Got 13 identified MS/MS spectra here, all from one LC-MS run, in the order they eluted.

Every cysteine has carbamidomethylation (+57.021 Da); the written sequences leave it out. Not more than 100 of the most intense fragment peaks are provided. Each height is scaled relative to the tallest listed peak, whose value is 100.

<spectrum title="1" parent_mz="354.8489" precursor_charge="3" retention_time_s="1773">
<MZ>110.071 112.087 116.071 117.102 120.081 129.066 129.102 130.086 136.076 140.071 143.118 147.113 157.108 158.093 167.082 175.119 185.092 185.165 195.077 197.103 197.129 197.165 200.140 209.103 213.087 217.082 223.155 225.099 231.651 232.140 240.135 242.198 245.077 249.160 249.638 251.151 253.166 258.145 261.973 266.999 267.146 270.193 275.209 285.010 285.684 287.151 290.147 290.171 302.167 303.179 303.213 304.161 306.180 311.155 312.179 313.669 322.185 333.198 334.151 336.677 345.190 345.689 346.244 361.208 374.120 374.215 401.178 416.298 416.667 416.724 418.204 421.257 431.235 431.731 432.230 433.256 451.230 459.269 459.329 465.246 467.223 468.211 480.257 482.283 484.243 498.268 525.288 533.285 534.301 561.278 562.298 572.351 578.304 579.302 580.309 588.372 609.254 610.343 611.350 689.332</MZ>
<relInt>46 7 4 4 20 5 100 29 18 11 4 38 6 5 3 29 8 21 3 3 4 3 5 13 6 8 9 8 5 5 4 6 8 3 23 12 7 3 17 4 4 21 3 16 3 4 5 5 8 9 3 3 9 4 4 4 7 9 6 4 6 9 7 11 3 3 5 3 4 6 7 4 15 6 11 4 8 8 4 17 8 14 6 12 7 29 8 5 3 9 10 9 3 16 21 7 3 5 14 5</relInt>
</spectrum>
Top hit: ETDEEIAKK
Probability correct: 0.90
PTMs: none; Mass error: +0.8 ppm
Peak identities:
129.10  y1-H2O
130.09  y1-NH3
147.11  y1
213.09  b2-H2O
275.21  y2
285.68  y5-H2O²⁺
346.24  y3
416.72  y7²⁺
459.33  y4
588.37  y5

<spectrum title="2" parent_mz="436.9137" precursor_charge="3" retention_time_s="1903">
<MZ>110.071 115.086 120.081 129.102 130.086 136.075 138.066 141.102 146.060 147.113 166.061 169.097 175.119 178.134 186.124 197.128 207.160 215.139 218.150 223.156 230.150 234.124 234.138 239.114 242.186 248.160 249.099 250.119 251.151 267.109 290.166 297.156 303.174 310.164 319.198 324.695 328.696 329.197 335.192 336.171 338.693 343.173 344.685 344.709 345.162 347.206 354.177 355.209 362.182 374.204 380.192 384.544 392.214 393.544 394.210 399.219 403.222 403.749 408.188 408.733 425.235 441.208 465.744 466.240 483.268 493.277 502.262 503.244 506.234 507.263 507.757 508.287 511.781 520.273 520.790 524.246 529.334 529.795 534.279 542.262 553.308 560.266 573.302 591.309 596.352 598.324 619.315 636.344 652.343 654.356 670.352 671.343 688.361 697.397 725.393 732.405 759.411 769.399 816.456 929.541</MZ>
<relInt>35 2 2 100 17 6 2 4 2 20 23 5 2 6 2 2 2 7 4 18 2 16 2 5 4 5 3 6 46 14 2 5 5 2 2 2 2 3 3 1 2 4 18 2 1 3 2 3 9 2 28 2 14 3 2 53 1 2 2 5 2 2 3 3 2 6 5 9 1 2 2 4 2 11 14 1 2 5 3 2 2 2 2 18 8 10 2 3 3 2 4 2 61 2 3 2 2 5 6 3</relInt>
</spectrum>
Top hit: LHELKPAQGSTK
Probability correct: 0.99
PTMs: none; Mass error: -0.4 ppm
Peak identities:
110.07  imm H
129.10  y1-H2O
130.09  y1-NH3
141.10  internal PA-CO
147.11  y1
169.10  internal PA
223.16  a2
230.15  y2-H2O
239.11  internal HE-CO
242.19  internal LK
248.16  y2
249.10  internal HE-H2O
251.15  b2
267.11  internal HE
297.16  internal PAQ
335.19  y3
336.17  y7-NH3²⁺
344.69  y7²⁺
354.18  internal PAQG
362.18  b3-H2O
374.20  y4-H2O
380.19  b3
392.21  y4
399.22  y11³⁺
408.73  y8²⁺
441.21  internal PAQGS
493.28  b4
502.26  y5-H2O
503.24  y5-NH3
508.29  internal HELK
520.27  y5
520.79  y10-H2O²⁺
529.80  y10²⁺
573.30  y6-H2O
591.31  y6
598.32  y11²⁺
670.35  y7-H2O
688.36  y7
816.46  y8
929.54  y9
Probably mixed in: ARDPITAK, charge 2, m/z 436.25; its peaks: y2 218.15, y3 319.20, b3 343.17, y5 529.33, b5 553.31, b6 654.36, b7 725.39

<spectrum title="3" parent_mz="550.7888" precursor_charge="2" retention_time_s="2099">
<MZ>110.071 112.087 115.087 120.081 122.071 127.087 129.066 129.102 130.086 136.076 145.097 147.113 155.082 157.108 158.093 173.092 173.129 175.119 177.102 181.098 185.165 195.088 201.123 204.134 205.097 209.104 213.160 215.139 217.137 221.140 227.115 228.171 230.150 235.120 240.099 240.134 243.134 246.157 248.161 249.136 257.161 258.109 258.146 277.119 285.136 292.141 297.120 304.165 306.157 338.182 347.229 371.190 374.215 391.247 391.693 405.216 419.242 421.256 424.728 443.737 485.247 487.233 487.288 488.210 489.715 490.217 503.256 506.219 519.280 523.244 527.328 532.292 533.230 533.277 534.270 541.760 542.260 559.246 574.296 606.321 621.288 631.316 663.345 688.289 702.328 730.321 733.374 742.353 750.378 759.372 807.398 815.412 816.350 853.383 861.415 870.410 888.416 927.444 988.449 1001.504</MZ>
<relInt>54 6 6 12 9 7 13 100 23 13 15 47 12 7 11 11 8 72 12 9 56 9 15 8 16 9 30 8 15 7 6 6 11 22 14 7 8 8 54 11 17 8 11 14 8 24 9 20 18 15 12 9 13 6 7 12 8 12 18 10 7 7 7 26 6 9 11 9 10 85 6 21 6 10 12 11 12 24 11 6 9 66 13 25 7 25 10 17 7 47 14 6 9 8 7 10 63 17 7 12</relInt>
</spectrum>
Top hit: VLEQGAEQAR
Probability correct: 0.99
PTMs: none; Mass error: +0.8 ppm
Peak identities:
112.09  imm R-NH3
157.11  y1-H2O
158.09  y1-NH3
175.12  y1
185.17  a2
213.16  b2
240.10  internal GAE-H2O
246.16  y2
258.11  internal GAE
371.19  y7-H2O²⁺
374.22  y3
485.25  y4-H2O
503.26  y4
574.30  y5
631.32  y6
742.35  y7-NH3
759.37  y7
870.41  y8-H2O
888.42  y8
1001.50  y9
Probably mixed in: SREDAEQTSQEIEK, charge 3, m/z 550.59; its peaks: y1 147.11, b4 488.21, b5 559.25, b6 688.29, y6 733.37, b7 816.35

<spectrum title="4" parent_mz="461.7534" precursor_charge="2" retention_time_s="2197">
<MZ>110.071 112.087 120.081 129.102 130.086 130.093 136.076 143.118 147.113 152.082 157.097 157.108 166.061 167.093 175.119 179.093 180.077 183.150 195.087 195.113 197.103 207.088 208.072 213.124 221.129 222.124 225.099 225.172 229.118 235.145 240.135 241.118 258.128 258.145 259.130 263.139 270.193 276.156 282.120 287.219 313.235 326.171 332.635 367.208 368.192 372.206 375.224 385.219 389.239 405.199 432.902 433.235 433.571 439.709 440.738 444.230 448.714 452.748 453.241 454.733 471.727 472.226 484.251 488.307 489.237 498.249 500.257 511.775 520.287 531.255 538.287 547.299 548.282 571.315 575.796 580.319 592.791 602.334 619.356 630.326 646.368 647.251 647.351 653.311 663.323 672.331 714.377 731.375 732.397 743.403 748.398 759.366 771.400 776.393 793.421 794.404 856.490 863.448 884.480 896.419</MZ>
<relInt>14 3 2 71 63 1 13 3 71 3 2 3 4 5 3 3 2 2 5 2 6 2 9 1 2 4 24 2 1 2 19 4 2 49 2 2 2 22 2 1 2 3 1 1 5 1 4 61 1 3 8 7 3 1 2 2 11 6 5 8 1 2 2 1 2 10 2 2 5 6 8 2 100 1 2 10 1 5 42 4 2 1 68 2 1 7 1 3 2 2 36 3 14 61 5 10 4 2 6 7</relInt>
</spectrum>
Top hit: RIDYVEK
Probability correct: 0.99
PTMs: none; Mass error: +0.3 ppm
Peak identities:
112.09  imm R-NH3
129.10  y1-H2O
130.09  y1-NH3
136.08  imm Y
147.11  y1
229.12  internal ID
235.15  internal YV-CO
258.15  y2-H2O
259.13  y2-NH3
263.14  internal YV
270.19  b2
276.16  y2
367.21  b3-H2O
368.19  b3-NH3
375.22  y3
385.22  b3
452.75  precursor-H2O²⁺
453.24  precursor-NH3²⁺
520.29  a4
531.26  b4-NH3
538.29  y4
548.28  b4
619.36  a5
630.33  b5-NH3
647.35  b5
653.31  y5
748.40  a6
759.37  b6-NH3
776.39  b6

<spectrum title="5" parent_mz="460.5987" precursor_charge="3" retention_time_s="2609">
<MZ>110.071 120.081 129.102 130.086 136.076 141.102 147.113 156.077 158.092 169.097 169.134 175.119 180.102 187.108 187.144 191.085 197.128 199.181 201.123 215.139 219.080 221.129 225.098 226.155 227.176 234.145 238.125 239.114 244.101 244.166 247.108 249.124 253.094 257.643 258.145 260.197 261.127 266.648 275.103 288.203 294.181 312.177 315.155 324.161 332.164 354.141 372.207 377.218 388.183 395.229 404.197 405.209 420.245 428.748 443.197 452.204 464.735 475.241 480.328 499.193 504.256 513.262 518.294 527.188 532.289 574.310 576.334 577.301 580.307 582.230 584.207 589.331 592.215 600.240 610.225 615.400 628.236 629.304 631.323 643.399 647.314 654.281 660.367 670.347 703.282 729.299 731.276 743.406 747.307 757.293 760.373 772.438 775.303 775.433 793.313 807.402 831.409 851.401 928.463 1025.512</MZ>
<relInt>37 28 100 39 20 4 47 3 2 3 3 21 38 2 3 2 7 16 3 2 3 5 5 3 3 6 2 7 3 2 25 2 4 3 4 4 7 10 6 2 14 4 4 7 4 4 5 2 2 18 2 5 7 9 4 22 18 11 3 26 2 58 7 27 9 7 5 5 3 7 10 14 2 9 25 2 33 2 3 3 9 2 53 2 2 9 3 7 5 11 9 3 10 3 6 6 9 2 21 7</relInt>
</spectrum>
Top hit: IIKPPAGEVYHR
Probability correct: 0.99
PTMs: none; Mass error: +1.6 ppm
Peak identities:
110.07  imm H
136.08  imm Y
158.09  y1-NH3
169.13  b3-H2O²⁺
175.12  y1
199.18  a2
227.18  b2
238.13  y3²⁺
312.18  y2
395.23  b8-NH3²⁺
464.74  y8²⁺
475.24  y3
504.26  y9-H2O²⁺
513.26  y9²⁺
574.31  y4
760.37  y6
831.41  y7
928.46  y8
1025.51  y9
Probably mixed in: LM(+15.99)AALTER, charge 2, m/z 460.75; its peaks: b2 261.13, b3 332.16, y3 405.21, y4 518.29, y5 589.33, y6 660.37, y7 807.40

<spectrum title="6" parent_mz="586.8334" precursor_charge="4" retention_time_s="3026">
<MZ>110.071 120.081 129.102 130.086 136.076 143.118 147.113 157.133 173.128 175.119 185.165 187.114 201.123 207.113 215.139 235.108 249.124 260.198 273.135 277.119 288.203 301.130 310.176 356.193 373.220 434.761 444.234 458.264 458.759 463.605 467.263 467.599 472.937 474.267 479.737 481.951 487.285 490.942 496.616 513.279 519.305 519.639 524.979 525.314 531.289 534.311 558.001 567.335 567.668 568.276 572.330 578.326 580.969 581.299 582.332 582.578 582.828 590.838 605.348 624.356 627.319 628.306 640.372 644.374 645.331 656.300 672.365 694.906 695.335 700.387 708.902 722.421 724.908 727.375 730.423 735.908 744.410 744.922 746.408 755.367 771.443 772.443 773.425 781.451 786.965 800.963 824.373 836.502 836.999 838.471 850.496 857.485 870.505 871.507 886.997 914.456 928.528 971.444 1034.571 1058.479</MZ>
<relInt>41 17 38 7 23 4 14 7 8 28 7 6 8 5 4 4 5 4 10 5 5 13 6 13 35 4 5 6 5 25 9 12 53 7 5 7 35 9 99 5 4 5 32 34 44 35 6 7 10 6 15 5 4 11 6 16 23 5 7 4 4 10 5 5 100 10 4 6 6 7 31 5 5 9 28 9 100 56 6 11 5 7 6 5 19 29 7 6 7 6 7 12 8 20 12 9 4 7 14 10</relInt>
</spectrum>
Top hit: RTWKPNLQRVHAIVNGTPTR
Probability correct: 0.99
PTMs: none; Mass error: +0.4 ppm
Peak identities:
110.07  imm H
175.12  y1
187.11  y3²⁺
356.19  y3-NH3
373.22  y3
444.23  b3
472.94  b11³⁺
474.27  y4
496.62  b12³⁺
513.28  y5-H2O
531.29  y5
534.31  b13³⁺
567.34  b14³⁺
567.67  b14³⁺ iso1
572.33  b4
582.33  precursor-H2O⁴⁺
582.58  precursor-NH3⁴⁺
582.83  y11²⁺
590.84  b9²⁺
605.35  b15³⁺
624.36  b16³⁺
627.32  y6-H2O
628.31  y6-NH3
640.37  b10²⁺
645.33  y6
700.39  b11-NH3²⁺
708.90  b11²⁺
724.91  y13²⁺
727.38  y7-NH3
735.91  b12-NH3²⁺
772.44  y14-H2O²⁺
781.45  y14²⁺
800.96  b13²⁺
838.47  y15²⁺
850.50  b14²⁺
857.49  y8
887.00  y16²⁺
928.53  y9

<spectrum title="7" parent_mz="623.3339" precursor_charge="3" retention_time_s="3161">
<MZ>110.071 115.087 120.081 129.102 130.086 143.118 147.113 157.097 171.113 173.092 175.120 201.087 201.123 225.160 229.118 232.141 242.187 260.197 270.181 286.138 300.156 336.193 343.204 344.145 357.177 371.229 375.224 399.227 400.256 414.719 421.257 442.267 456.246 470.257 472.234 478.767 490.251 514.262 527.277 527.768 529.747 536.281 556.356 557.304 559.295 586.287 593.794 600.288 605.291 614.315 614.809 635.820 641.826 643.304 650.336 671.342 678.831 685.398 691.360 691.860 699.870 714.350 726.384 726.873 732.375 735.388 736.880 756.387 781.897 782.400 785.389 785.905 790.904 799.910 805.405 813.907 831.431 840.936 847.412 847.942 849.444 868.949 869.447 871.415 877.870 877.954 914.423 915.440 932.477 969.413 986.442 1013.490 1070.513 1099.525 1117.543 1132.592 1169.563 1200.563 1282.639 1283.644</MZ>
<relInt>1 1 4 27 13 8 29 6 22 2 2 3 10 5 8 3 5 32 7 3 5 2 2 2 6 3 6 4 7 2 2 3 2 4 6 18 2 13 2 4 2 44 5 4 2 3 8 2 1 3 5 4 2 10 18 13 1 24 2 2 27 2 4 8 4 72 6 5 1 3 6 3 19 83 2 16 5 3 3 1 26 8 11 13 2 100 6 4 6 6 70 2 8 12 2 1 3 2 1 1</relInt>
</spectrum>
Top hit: LGVEAVLDDRDERPGVK
Probability correct: 0.99
PTMs: none; Mass error: -0.0 ppm
Peak identities:
129.10  y1-H2O
130.09  y1-NH3
143.12  a2
147.11  y1
157.10  internal GV
171.11  b2
173.09  internal EA-CO
201.09  internal EA
201.12  internal VE-CO
229.12  internal VE
242.19  a3
270.18  b3
286.14  internal GVE
300.16  internal VEA
343.20  y6²⁺
344.15  internal LDD
357.18  internal GVEA
371.23  a4
399.23  b4
400.26  y4
442.27  a5
470.26  b5
478.77  y8²⁺
527.28  y9-H2O²⁺
527.77  y9-NH3²⁺
536.28  y9²⁺
556.36  y5
593.79  y10²⁺
641.83  y11-NH3²⁺
650.34  y11²⁺
685.40  y6
691.36  y12-NH3²⁺
691.86  y12-NH3²⁺ iso1
699.87  y12²⁺
726.38  y13-H2O²⁺
726.87  y13-NH3²⁺
735.39  y13²⁺
790.90  y14-H2O²⁺
799.91  y14²⁺
840.94  y15-NH3²⁺
849.44  y15²⁺
868.95  y16-H2O²⁺
869.45  y16-NH3²⁺
877.95  y16²⁺
1169.56  y10-NH3
1282.64  y11-NH3
1283.64  y11-NH3 iso1
Probably mixed in: RLEDELDDLK, charge 2, m/z 623.32; its peaks: y2 260.20, y3 375.22, y4 490.25, b4 514.26, b5 643.30, y6 732.38, b6 756.39, b7 871.42, b8 986.44, b9 1099.53

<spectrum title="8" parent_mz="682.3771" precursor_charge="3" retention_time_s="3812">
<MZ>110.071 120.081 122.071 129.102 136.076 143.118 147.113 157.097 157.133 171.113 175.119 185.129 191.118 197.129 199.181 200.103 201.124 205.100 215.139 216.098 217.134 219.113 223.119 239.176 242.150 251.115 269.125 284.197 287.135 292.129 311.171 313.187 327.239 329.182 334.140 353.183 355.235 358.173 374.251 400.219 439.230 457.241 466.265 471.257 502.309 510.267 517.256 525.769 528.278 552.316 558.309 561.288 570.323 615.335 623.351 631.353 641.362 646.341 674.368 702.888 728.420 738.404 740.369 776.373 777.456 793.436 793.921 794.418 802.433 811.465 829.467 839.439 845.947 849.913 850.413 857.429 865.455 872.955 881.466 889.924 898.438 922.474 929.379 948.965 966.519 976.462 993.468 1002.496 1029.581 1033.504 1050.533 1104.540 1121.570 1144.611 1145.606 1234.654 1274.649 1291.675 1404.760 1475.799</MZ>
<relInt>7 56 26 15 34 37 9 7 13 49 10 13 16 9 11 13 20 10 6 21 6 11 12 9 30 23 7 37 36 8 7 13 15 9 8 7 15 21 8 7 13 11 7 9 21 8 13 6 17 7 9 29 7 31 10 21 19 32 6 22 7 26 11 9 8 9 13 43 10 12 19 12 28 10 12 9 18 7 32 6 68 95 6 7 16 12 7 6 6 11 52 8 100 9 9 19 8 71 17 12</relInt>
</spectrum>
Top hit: IGIASQALGIAQGAYEQARK
Probability correct: 0.99
PTMs: none; Mass error: +1.4 ppm
Peak identities:
129.10  y1-H2O
136.08  imm Y
143.12  a2
147.11  y1
157.13  internal IA-CO
171.11  b2
185.13  internal IA
200.10  internal QA
216.10  internal SQ
242.15  internal GIA
269.13  internal ASQ-H2O
284.20  b3
287.14  internal ASQ
292.13  internal GAY
313.19  internal QAL
327.24  a4
329.18  internal GIAS
355.24  b4
358.17  internal ASQA
374.25  y3
400.22  internal IASQ
502.31  y4
517.26  y9-NH3²⁺
525.77  y9²⁺
552.32  b6-H2O
561.29  y10²⁺
570.32  b6
623.35  b7-H2O
631.35  y5
641.36  b7
646.34  y12²⁺
702.89  y13²⁺
738.40  y14²⁺
793.92  y15-NH3²⁺
794.42  y6
802.43  y15²⁺
811.47  b9
845.95  y16²⁺
865.46  y7
872.96  y17-NH3²⁺
881.47  y17²⁺
922.47  y8
966.52  y19²⁺
1033.50  y9-NH3
1050.53  y9
1104.54  y10-NH3
1121.57  y10
1234.65  y11
1274.65  y12-NH3
1291.68  y12
1404.76  y13
1475.80  y14

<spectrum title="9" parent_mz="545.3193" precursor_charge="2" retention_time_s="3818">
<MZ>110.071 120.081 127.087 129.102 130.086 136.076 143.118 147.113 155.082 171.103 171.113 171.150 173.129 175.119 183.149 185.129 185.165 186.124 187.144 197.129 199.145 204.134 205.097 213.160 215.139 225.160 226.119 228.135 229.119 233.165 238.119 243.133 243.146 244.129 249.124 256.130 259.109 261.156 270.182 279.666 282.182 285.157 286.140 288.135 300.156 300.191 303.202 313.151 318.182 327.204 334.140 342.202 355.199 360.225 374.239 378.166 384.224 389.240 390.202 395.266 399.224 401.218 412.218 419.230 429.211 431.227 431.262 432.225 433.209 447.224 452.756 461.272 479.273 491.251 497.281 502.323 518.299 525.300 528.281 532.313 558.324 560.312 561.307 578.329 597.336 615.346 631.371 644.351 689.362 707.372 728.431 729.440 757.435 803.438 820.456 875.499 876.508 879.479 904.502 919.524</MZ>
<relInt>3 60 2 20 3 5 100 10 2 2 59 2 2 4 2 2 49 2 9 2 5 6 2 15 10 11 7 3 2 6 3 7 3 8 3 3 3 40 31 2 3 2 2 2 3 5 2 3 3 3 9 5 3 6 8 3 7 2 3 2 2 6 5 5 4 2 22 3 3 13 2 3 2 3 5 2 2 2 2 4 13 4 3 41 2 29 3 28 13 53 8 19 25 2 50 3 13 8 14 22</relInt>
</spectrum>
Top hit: GIVIEFGINK
Probability correct: 0.99
PTMs: none; Mass error: +1.0 ppm
Peak identities:
120.08  imm F
129.10  y1-H2O
130.09  y1-NH3
143.12  a2
147.11  y1
171.11  b2
185.17  internal IV-CO
205.10  internal FG
213.16  internal IV
215.14  internal IE-CO
228.14  internal IN
243.13  internal IE
243.15  y2-H2O
244.13  y2-NH3
261.16  y2
270.18  b3
285.16  internal GIN
318.18  internal FGI
334.14  internal EFG
342.20  internal VIE
374.24  y3
390.20  internal IEF
431.26  y4
432.23  internal FGIN
447.22  internal IEFG
561.31  y5-NH3
578.33  y5
689.36  y6-H2O
707.37  y6
820.46  y7
919.52  y8

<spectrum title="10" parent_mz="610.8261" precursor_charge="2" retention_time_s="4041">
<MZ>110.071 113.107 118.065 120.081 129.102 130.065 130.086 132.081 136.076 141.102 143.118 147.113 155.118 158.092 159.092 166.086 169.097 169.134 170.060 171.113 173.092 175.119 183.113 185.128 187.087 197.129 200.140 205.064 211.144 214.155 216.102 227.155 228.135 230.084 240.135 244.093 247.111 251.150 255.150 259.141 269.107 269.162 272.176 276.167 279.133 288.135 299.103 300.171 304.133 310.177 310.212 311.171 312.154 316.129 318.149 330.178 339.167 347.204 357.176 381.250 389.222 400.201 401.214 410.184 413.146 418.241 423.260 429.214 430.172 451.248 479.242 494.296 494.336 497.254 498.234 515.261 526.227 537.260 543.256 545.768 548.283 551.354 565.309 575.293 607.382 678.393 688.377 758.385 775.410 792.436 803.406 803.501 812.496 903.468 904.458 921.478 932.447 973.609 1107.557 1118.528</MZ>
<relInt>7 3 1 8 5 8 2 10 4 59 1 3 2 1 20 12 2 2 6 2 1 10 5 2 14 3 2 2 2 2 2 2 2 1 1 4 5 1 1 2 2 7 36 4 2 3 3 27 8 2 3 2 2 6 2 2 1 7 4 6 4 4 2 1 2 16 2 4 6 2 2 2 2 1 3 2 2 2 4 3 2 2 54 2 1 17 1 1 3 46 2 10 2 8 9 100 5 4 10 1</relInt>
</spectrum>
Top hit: LWENIFAATR
Probability correct: 0.99
PTMs: none; Mass error: +2.2 ppm
Peak identities:
120.08  imm F
158.09  y1-NH3
159.09  imm W
173.09  internal AT
175.12  y1
200.14  internal NI-CO
228.14  internal NI
244.09  internal EN
259.14  y2-NH3
272.18  a2
276.17  y2
288.14  internal WE-CO
300.17  b2
316.13  internal WE
330.18  y3-NH3
339.17  internal ENI-H2O
347.20  y3
357.18  internal ENI
401.21  a3
418.24  y4
429.21  b3
430.17  internal WEN
515.26  a4
526.23  b4-NH3
543.26  b4
545.77  y9-NH3²⁺
548.28  y5-NH3
565.31  y5
678.39  y6
775.41  y7-NH3
792.44  y7
803.41  b6
903.47  y8-H2O
904.46  y8-NH3
921.48  y8
1107.56  y9
Probably mixed in: VM(+15.99)GLPVIAIYK, charge 2, m/z 610.36; its peaks: y1 147.11, b2 247.11, b3 304.13, y2 310.18, y3 423.26, y4 494.30, y5 607.38, y7 803.50, y9 973.61

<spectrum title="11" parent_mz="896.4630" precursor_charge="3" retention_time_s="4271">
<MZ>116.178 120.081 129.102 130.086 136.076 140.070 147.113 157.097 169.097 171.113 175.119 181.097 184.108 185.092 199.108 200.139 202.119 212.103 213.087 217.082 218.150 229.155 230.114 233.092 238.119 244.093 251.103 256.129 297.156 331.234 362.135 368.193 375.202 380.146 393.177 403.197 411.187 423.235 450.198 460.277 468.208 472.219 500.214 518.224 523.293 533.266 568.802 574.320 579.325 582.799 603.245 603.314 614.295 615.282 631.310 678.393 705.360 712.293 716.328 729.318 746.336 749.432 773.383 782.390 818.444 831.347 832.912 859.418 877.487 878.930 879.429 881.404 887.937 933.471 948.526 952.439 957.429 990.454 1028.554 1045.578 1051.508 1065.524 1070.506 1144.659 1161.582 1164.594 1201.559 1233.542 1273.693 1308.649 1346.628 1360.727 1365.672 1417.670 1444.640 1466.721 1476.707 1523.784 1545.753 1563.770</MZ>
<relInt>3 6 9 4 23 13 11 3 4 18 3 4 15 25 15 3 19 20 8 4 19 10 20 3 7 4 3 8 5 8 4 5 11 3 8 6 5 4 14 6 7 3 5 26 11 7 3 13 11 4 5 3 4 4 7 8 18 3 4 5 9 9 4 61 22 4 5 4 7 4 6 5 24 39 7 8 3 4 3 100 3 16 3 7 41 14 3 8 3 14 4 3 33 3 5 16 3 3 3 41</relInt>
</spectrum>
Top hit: YPDKYDVALVYSEVPAQAVGVFTR
Probability correct: 0.99
PTMs: none; Mass error: +1.1 ppm
Peak identities:
120.08  imm F
136.08  imm Y
175.12  y1
297.16  internal PAQ
362.14  internal YSE-H2O
368.19  internal PAQA
380.15  internal YSE
423.24  y3
468.21  b8-NH3²⁺
523.29  y10²⁺
533.27  b9²⁺
579.33  y5
582.80  b10²⁺
678.39  y6
749.43  y7
877.49  y8
881.40  b7
948.53  y9
952.44  b8
1028.55  y10-NH3
1045.58  y10
1065.52  b9
1164.59  b10
1273.69  y12
1360.73  y13
1523.78  y14
Probably mixed in: QTPTGFDIDLMNEIAK, charge 2, m/z 896.94; its peaks: y1 147.11, y2 218.15, b2 230.11, y3 331.23, y4 460.28, y5 574.32, y6 705.36, y7 818.44, y8 933.47, y10 1161.58, y11 1308.65, y12 1365.67, y13 1466.72, y14 1563.77

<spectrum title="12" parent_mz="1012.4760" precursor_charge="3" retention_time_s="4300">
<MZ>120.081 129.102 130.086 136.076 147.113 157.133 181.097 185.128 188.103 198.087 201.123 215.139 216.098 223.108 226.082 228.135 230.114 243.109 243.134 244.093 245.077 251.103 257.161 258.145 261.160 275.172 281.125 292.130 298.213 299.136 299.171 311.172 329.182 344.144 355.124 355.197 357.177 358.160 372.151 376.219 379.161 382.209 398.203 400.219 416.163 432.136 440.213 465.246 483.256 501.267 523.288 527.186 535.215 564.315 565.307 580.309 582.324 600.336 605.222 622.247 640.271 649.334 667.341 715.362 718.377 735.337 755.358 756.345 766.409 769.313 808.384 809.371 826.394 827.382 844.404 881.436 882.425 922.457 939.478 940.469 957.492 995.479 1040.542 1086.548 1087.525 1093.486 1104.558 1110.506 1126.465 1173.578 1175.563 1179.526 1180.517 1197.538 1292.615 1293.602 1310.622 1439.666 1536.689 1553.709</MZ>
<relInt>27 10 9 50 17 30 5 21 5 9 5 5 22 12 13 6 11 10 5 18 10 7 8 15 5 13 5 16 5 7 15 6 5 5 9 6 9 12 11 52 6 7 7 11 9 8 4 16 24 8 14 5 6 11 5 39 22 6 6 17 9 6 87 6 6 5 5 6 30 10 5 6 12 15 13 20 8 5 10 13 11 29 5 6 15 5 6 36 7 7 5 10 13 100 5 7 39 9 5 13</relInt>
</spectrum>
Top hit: ALNTTVDELFSYQNELSDNDVSGFTQK
Probability correct: 0.99
PTMs: none; Mass error: +0.6 ppm
Peak identities:
120.08  imm F
129.10  y1-H2O
130.09  y1-NH3
136.08  imm Y
147.11  y1
157.13  a2
185.13  b2
188.10  internal NT-CO
198.09  internal NT-H2O
201.12  internal TV
215.14  internal EL-CO
216.10  internal NT
223.11  internal SY-CO
226.08  internal NE-H2O
228.14  internal LN
230.11  internal TQ
243.11  internal QN
243.13  internal EL
244.09  internal NE
245.08  internal DE
251.10  internal SY
257.16  y2-H2O
258.15  y2-NH3
261.16  internal LF
275.17  y2
292.13  internal YQ
299.17  b3
311.17  internal LNT-H2O
329.18  internal LNT
344.14  internal VDE
357.18  internal NEL
358.16  internal DEL
372.15  internal QNE
376.22  y3
379.16  internal SYQ
382.21  b4-H2O
400.22  b4
432.14  internal SDND
483.26  b5-H2O
501.27  b5
523.29  y4
535.22  internal YQNE
580.31  y5
582.32  b6-H2O
600.34  b6
649.33  y6-H2O
667.34  y6
715.36  b7
766.41  y7
826.39  b8-H2O
827.38  b8-NH3
844.40  b8
881.44  y8
939.48  b9-H2O
940.47  b9-NH3
957.49  b9
995.48  y9
1086.55  b10-H2O
1087.53  b10-NH3
1093.49  y10-NH3
1104.56  b10
1110.51  y10
1173.58  b11-H2O
1179.53  y11-H2O
1180.52  y11-NH3
1197.54  y11
1292.62  y12-H2O
1293.60  y12-NH3
1310.62  y12
1439.67  y13
1536.69  y14-NH3
1553.71  y14

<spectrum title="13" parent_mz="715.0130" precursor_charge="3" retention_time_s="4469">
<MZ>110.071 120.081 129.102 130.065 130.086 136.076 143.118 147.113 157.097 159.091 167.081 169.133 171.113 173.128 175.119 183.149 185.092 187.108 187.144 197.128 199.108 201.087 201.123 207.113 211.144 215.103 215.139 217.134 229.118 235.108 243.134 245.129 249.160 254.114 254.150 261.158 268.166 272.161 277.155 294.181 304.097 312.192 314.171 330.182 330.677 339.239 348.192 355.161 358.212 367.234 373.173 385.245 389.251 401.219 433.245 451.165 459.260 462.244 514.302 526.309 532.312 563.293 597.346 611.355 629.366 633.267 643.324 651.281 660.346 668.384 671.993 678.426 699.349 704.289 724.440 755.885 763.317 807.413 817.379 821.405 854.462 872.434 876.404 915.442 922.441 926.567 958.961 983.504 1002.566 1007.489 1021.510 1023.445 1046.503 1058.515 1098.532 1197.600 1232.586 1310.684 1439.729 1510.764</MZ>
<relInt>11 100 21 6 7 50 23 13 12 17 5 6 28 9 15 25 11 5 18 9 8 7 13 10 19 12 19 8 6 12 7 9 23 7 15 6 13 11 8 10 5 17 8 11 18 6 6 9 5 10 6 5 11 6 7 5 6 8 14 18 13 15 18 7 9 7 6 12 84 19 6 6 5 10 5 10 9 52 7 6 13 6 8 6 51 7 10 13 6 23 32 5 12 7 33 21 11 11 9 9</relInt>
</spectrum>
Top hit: ISFMGDIDSGVVDFPTWTR
Probability correct: 0.99
PTMs: none; Mass error: +3.7 ppm
Peak identities:
120.08  imm F
159.09  imm W
173.13  a2
175.12  y1
201.12  b2
304.10  internal MGD
314.17  internal VVD
330.18  b3-H2O
330.68  y5²⁺
348.19  b3
373.17  internal IDSG
451.17  internal FMGD
462.24  y3
563.29  y4
633.27  b6-H2O
643.32  y5-NH3
651.28  b6
660.35  y5
807.41  y6
922.44  y7
1021.51  y8
1023.45  b10

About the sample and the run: Digestion was done with trypsin. Setup: Orbitrap Exploris 480, HCD.